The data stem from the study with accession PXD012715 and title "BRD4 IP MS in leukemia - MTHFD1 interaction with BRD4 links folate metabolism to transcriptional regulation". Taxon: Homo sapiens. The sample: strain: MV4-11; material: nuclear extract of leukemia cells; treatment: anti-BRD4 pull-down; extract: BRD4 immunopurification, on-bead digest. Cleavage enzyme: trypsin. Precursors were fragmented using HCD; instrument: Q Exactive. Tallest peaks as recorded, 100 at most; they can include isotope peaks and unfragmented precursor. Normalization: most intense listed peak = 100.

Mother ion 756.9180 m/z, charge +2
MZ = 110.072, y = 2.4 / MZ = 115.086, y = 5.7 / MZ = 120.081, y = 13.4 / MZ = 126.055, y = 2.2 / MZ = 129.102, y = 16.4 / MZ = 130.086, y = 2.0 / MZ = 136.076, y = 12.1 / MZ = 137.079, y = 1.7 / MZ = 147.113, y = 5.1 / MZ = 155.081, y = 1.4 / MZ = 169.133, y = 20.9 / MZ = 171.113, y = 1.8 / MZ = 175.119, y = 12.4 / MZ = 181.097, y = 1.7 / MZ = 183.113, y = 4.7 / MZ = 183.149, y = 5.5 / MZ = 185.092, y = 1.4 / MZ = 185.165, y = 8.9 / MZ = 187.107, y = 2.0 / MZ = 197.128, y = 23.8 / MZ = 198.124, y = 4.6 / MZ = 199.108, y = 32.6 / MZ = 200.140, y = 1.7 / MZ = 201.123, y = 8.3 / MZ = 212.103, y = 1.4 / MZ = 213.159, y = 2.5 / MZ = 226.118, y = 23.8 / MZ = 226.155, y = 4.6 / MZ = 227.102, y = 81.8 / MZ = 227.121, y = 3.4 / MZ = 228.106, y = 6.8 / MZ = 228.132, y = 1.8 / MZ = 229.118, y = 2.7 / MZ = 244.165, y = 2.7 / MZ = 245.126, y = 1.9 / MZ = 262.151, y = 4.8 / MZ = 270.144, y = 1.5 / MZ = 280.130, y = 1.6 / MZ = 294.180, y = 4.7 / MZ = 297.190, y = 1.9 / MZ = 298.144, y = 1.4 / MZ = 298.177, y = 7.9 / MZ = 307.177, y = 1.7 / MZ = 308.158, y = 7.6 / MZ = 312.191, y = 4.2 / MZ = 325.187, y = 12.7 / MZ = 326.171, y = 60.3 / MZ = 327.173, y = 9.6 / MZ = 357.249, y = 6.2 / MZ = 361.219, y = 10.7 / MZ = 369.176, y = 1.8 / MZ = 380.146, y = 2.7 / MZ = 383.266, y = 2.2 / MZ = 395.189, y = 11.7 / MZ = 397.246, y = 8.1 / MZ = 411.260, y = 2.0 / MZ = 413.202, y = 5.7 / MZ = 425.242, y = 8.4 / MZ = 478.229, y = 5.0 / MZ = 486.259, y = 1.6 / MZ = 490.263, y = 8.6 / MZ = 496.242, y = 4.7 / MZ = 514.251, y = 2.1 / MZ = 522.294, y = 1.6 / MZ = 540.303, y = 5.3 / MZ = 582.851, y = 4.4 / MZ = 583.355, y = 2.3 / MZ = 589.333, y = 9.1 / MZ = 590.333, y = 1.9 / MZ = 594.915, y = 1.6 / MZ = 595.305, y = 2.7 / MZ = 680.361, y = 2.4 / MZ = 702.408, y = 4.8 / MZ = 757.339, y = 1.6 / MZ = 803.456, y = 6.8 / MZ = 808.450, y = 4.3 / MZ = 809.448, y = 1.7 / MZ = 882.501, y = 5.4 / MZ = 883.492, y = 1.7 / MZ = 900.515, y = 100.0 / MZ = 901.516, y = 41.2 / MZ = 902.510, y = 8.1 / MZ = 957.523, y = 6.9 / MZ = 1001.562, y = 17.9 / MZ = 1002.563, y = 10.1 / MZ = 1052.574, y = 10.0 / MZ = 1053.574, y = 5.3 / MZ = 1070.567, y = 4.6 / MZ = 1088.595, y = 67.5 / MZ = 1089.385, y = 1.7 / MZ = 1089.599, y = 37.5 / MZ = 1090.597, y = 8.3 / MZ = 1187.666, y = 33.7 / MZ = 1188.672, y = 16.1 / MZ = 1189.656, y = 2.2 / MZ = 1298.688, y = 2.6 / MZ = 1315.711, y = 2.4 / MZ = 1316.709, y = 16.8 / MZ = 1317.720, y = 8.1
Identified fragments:
175.119 → y1
262.151 → y2
361.219 → y3
490.263 → y4
589.333 → y5
702.408 → y6
803.456 → y7
900.515 → y8
1001.562 → y9
1088.595 → y10
1187.666 → y11
1316.709 → y12
197.128 → b2
326.171 → b3
425.242 → b4
245.126 → y2-NH3
882.501 → y8-H2O
883.492 → y8-NH3
1298.688 → y12-H2O
308.158 → b3-H2O
595.305 → b6-H2O
169.133 → a2
298.177 → a3
397.246 → a4
171.113 → int(TP-CO)
181.097 → int(TP-H2O)
185.165 → int(LV-CO)
187.107 → int(VS)
199.108 → int(TP)
201.123 → int(Q[Deamidated]V-CO)
213.159 → int(LV)
227.102 → int(PQ[Deamidated])
229.118 → int(Q[Deamidated]V)
294.180 → int(PTL-H2O)
312.191 → int(PTL)
411.260 → int(PTLV)
413.202 → int(PQ[Deamidated]VS)
514.251 → int(PQ[Deamidated]VST)
540.303 → int(PTLVE)
228.106 → int(PQ[Deamidated]) M+1
327.173 → b3 M+1
590.333 → y5 M+1
901.516 → y8 M+1
1002.563 → y9 M+1
1089.599 → y10 M+1
1090.597 → y10 M+2
1188.672 → y11 M+1
1317.720 → y12 M+1
What it could be:
  VPQ[Deamidated]VSTPTLVEVSR (99%)
Molecular formula: C66H113N17O23 | Monoisotopic mass: 1511.8195 Da | Backbone bonds with an ion: 12 of 13 | Neutral mass: 1511.821 Da | Stretches of unproven order: V1-P2